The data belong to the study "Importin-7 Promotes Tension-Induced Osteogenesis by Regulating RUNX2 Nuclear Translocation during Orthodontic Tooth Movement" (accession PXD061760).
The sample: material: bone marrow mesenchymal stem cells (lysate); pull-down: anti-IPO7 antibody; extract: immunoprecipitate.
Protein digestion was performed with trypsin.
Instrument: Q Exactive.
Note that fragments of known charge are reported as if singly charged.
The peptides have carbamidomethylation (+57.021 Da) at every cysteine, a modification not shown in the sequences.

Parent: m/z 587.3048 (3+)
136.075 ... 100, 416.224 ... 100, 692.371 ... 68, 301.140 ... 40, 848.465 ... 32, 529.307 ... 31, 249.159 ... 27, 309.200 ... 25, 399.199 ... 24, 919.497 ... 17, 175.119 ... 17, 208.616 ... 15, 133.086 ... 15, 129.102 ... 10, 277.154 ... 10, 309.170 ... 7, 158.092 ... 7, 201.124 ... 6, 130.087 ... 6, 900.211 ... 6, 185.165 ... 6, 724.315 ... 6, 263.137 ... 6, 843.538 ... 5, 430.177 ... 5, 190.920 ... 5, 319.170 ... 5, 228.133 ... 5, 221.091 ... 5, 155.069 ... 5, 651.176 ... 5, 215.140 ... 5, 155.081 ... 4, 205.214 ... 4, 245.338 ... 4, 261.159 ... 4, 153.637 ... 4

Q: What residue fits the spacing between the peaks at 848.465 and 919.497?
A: The residue mass of alanine (A) is 71.037, which matches the gap of 71.032.

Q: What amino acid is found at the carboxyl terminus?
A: It is arginine (R).

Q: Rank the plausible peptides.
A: YLYGTGSVAGVYLPGSR
How sure: secure, 99%

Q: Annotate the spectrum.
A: 175.119 [y1], 319.170 [y3], 416.224 [y4], 208.616 [y4²⁺], 529.307 [y5], 692.371 [y6], 848.465 [y8], 919.497 [y9], 277.154 [b2], 158.092 [y1-NH3], 399.199 [y4-NH3], 249.159 [a2], 155.081 [internal PG], 221.091 [internal YG], 228.133 [internal VAG], 263.137 [internal VY], 136.075 [imm Y]